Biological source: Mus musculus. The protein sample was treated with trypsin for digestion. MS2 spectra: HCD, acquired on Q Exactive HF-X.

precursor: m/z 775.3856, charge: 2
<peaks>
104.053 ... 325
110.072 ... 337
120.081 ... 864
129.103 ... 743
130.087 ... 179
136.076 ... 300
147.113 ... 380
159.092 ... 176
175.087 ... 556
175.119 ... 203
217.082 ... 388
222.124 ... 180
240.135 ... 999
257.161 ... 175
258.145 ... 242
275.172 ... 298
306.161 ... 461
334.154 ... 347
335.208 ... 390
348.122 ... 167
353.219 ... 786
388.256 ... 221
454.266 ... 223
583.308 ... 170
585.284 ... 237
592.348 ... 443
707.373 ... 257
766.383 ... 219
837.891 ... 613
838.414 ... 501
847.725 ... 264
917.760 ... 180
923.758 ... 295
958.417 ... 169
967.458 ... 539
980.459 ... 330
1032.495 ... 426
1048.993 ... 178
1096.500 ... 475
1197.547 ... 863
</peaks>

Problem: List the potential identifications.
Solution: (pyro)-QKITEEMDGFLQK (99%)

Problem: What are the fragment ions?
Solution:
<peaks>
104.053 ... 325 [imm M]
110.072 ... 337 [unassigned]
120.081 ... 864 [imm F]
129.103 ... 743 [y1-H2O]
130.087 ... 179 [y1-NH3]
136.076 ... 300 [unassigned]
147.113 ... 380 [y1]
159.092 ... 176 [unassigned]
175.087 ... 556 [unassigned]
175.119 ... 203 [unassigned]
217.082 ... 388 [unassigned]
222.124 ... 180 [b2-H2O]
240.135 ... 999 [b2]
257.161 ... 175 [y2-H2O]
258.145 ... 242 [y2-NH3]
275.172 ... 298 [y2]
306.161 ... 461 [unassigned]
334.154 ... 347 [unassigned]
335.208 ... 390 [b3-H2O]
348.122 ... 167 [unassigned]
353.219 ... 786 [b3]
388.256 ... 221 [y3]
454.266 ... 223 [b4]
583.308 ... 170 [b5]
585.284 ... 237 [unassigned]
592.348 ... 443 [y5]
707.373 ... 257 [y6]
766.383 ... 219 [precursor-H2O++]
837.891 ... 613 [unassigned]
838.414 ... 501 [y7]
847.725 ... 264 [unassigned]
917.760 ... 180 [unassigned]
923.758 ... 295 [unassigned]
958.417 ... 169 [b8]
967.458 ... 539 [y8]
980.459 ... 330 [unassigned]
1032.495 ... 426 [unassigned]
1048.993 ... 178 [unassigned]
1096.500 ... 475 [y9]
1197.547 ... 863 [y10]
</peaks>